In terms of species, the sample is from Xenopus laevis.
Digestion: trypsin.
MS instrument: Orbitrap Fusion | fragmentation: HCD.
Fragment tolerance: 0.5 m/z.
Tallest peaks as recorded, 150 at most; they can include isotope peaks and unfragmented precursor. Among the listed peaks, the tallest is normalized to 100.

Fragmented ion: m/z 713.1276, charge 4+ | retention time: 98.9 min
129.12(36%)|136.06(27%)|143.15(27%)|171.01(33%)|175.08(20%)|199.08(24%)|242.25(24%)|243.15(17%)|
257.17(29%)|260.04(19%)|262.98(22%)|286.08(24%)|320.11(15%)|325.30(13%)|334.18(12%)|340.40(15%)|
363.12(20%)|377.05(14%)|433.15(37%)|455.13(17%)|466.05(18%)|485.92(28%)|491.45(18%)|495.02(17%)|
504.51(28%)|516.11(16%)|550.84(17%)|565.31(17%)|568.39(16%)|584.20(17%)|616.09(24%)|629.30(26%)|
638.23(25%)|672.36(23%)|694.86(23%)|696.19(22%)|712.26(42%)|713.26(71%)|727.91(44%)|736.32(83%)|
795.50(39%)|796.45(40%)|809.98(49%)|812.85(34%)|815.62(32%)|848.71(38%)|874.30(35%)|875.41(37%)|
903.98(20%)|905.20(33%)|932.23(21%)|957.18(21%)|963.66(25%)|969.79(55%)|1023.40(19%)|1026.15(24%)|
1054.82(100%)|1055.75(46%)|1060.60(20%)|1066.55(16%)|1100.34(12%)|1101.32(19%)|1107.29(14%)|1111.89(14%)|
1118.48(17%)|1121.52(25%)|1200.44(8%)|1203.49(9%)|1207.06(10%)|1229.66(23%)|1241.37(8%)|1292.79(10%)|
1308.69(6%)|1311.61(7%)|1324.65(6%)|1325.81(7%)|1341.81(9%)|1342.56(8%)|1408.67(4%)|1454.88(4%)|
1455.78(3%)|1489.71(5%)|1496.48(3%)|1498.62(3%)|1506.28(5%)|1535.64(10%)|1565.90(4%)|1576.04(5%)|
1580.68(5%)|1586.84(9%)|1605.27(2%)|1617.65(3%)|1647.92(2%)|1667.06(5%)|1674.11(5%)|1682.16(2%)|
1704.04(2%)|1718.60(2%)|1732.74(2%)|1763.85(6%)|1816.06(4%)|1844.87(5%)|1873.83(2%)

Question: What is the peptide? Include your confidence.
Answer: QGALGDSLGLEILQIIKESQQQHGMR (98%)

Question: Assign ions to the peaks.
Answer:
* 175.08 = y1
* 363.12 = y3
* 1100.34 = y9
* 550.84 = y9 2+
* 1341.81 = y11
* 1454.88 = y12
* 727.91 = y12 2+
* 848.71 = y14 2+
* 905.20 = y15 2+
* 969.79 = y16 2+
* 1026.15 = y17 2+
* 1054.82 = y18 2+
* 257.17 = b3
* 129.12 = b3 2+
* 629.30 = b7
* 875.41 = b17 2+
* 1111.89 = b21 2+
* 1324.65 = y11-NH3
* 1565.90 = y13-NH3
* 1023.40 = b11-H2O
* 1455.78 = y12 13C